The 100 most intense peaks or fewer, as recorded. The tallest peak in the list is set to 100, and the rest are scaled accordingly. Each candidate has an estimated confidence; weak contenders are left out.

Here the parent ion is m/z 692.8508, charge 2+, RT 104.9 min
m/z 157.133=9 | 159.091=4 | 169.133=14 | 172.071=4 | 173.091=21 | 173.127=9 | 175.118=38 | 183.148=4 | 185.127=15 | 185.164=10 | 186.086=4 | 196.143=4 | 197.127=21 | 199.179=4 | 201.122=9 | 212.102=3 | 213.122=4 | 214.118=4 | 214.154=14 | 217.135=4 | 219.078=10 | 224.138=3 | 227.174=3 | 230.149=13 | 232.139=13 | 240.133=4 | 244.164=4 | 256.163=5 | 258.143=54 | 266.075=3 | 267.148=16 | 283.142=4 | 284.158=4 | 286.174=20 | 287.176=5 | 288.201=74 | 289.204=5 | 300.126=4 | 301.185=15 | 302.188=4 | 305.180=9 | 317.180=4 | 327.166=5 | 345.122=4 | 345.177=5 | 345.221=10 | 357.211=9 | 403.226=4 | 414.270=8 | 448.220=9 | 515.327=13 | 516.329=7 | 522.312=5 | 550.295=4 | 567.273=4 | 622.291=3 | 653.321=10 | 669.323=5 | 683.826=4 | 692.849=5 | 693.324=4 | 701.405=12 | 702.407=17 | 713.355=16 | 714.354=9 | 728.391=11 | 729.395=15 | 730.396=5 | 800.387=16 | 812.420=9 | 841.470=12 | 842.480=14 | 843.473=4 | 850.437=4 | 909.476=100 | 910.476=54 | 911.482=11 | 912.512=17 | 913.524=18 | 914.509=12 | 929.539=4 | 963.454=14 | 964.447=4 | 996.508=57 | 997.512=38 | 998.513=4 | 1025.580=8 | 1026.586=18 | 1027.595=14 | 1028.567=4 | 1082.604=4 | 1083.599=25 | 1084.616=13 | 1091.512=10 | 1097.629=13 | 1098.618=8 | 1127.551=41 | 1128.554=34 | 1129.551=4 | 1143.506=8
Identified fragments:
ion	m/z
y7+	909.476
y2+	288.201
y8+	996.508
y7+ isotope	910.476
b3+	258.143
y9+	1127.551
y1+	175.118
y8+ isotope	997.512
y9+ isotope	1128.554
y5+	713.355
a3+	230.149
y7+ 2nd isotope	911.482
y6+	812.420
y5+ isotope	714.354
precursor++	692.849
y2+ isotope	289.204
y4+	550.295
b3-H2O+	240.133
y3+	403.226
y9+ 2nd isotope	1129.551
int. SPV	284.158
y8+ 2nd isotope	998.513
First choice: SGIMSPVYFDLR
Reliability: confident, 99%
Alternatives: n/a
Elemental formula: C63H97N15O18S | Matched intensity: 46% | Bonds covered: 9 of 11 | Neutral mass: 1383.687 Da

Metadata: The protease used was trypsin. Measured on Q Exactive.